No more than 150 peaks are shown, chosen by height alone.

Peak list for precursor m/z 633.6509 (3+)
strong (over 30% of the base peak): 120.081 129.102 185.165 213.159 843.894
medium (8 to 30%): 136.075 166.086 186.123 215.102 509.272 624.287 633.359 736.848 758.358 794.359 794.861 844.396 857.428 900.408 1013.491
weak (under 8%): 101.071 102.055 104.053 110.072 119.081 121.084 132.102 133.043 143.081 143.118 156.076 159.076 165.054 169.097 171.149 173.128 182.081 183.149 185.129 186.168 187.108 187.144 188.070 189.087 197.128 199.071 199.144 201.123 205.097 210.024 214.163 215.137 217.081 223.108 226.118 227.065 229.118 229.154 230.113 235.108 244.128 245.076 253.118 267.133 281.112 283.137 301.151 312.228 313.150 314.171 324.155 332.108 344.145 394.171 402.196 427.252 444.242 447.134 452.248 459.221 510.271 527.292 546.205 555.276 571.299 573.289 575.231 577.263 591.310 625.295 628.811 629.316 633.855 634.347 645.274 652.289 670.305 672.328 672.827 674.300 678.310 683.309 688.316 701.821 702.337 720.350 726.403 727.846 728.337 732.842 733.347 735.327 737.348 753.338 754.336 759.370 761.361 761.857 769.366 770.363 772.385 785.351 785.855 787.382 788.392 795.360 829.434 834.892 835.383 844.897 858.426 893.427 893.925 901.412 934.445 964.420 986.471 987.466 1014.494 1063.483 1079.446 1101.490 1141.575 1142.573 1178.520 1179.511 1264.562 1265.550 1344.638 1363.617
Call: LVVDESDKLFEDGKTGF
Certainty: near certain
PTMs: none
Formula: C85H131N19O30
Theoretical neutral mass: 1897.9309 Da
Mass error: -0.0 ppm
Bond coverage: 15 of 16
Organism: Homo sapiens
Measured neutral mass: 1897.931 Da
Residues whose order the peaks leave open: E11-D12
Fragment matches:
185.165 a2
213.159 b2
843.894 y15^2
120.081 immonium F
844.396 y15^2 isotope
166.086 y1
794.359 y14^2
794.861 y14^2 isotope
900.408 y8
509.272 y5
215.102 int(VD)
758.358 b7
736.848 y13^2
186.123 int(GK)
1013.491 y9
245.076 int(DE)
186.168 a2 isotope
753.338 y7
672.328 y12^2
737.348 y13^2 isotope
835.383 y15-17^2
324.155 y3
102.055 immonium E
901.412 y8 isotope
728.337 y13-17^2
344.145 int(VDE)
187.108 int(VD-28)
893.427 y16^2
735.327 y7-18
159.076 int(TG)
223.108 y2
844.897 y15^2 2nd isotope
1014.494 y9 isotope
171.149 int(VV-28)
452.248 y4
301.151 int(DGK)
244.128 int(DK)
217.081 int(ES)
834.892 y15-18^2
214.163 b2 isotope
727.846 y13-18^2
785.351 y14-18^2
199.144 int(VV)
785.855 y14-18^2 isotope
672.827 y12^2 isotope
205.097 y2-18
1141.575 y10
893.925 y16^2 isotope
795.360 y14^2 2nd isotope
447.134 int(DESD)
402.196 int(DGKT)
571.299 y10^2
121.084 immonium F isotope
332.108 int(DES)
754.336 y7 isotope
227.065 int(DE-18)
1142.573 y10 isotope
628.811 y11^2
629.316 y11^2 isotope
312.228 b3
314.171 int(VVD)
510.271 y5 isotope
199.071 int(ES-18)
427.252 b4
189.087 int(ES-28)
444.242 int(SDKL)

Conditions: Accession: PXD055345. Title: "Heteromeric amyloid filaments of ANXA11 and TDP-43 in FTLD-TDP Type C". The sample is from Homo sapiens. The sample: material: prefrontal cortex, sarkosyl-insoluble filament extract; clinical group: FTLD-TDP type C; extract: sarkosyl-insoluble, chymotrypsin digest; fraction: 2. The digesting enzyme was chymotrypsin. The instrument in this experiment was Q Exactive Plus; ions were fragmented by HCD.